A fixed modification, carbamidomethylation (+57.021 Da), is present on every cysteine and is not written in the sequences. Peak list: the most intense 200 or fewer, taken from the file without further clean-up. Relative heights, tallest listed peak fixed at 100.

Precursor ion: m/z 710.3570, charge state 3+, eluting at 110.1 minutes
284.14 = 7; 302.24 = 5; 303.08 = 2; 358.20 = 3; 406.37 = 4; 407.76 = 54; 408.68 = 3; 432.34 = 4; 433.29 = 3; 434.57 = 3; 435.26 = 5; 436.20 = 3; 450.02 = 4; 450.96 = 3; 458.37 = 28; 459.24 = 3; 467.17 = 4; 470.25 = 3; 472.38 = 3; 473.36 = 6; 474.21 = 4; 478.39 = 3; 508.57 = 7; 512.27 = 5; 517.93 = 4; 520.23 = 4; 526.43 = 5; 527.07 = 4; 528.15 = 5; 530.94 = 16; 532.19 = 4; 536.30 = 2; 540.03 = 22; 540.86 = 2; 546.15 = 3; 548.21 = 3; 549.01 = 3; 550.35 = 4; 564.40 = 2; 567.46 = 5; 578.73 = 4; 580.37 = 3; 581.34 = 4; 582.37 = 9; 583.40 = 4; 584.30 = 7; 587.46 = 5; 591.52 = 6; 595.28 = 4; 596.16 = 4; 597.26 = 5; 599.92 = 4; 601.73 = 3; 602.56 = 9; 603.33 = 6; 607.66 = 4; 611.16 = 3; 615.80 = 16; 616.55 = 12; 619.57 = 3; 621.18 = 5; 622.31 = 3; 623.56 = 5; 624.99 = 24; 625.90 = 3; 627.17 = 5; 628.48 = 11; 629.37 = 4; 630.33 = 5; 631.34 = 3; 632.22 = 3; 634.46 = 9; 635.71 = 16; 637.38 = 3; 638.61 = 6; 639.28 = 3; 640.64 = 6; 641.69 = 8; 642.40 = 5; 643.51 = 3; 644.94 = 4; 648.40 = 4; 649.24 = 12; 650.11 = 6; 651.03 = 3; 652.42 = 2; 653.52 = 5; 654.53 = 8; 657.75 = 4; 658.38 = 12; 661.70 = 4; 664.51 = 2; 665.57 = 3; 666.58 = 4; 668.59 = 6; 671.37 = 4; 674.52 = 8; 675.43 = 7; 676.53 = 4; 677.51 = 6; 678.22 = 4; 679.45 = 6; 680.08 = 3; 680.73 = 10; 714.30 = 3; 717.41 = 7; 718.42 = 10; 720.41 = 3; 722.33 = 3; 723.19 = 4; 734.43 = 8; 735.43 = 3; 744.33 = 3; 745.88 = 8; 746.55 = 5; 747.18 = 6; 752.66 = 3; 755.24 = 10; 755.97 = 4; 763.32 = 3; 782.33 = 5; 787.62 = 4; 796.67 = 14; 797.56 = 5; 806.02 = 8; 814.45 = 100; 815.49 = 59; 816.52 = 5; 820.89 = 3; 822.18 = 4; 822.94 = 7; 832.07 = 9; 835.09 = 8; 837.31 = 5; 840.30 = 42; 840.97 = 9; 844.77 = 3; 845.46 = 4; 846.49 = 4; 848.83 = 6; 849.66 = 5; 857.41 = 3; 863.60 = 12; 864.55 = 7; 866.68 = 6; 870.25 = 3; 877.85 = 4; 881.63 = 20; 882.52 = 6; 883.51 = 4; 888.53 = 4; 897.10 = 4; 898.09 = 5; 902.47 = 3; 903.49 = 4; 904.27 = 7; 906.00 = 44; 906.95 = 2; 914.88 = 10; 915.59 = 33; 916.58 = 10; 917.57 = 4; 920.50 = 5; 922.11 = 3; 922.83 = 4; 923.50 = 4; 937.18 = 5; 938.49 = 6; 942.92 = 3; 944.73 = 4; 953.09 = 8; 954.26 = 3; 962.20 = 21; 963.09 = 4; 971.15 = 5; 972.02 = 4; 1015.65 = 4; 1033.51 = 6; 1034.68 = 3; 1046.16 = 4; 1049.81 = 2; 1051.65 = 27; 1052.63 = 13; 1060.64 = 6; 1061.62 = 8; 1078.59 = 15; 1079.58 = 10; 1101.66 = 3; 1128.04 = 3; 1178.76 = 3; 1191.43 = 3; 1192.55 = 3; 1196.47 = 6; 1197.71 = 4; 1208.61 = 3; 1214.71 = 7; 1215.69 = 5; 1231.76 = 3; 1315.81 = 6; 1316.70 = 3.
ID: STLMSTLFGIYTPDEGQIR
Match probability: 99%
PTMs: none
Mass error: -0.9 ppm
Intensity explained: 40%
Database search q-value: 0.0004
Neutral mass: 2128.049 Da
Order not shown by the fragments: S1-L3, M4-T6, G9-I10, D14-E15, G16-R19
Explained peaks: 473.36: y(4); 717.41: y(6); 814.45: y(7); 407.76: y(7) 2+; 915.59: y(8); 458.37: y(8) 2+; 1078.59: y(9); 540.03: y(9) 2+; 624.99: y(11) 2+; 755.24: y(13) 2+; 914.88: y(16) 2+; 302.24: b(3); 734.43: b(7); 881.63: b(8); 1051.65: b(10); 1214.71: b(11); 1315.81: b(12); 658.38: b(12) 2+; 530.94: y(9)-H2O 2+; 796.67: y(14)-H2O 2+; 962.20: y(17)-H2O 2+; 863.60: b(8)-H2O; 735.43: b(7) isotope; 815.49: y(7) isotope; 864.55: b(8)-H2O isotope; 882.52: b(8) isotope; 916.58: y(8) isotope; 1052.63: b(10) isotope; 1079.58: y(9) isotope; 1215.69: b(11) isotope; 1316.70: b(12) isotope

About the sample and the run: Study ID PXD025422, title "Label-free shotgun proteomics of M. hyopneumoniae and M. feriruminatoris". Species in the dataset: Mesomycoplasma hyopneumoniae 232 and Mycoplasma feriruminatoris. The sample: strain: 232; material: cells; medium: Hayflick medium without glucose with 0.5% sodium pyruvate; time: 48 h growth. Proteolytic enzyme: trypsin. Fragmentation was carried out by CID, with LTQ Orbitrap Velos as the instrument. Fragment m/z values are accurate only to about 0.5.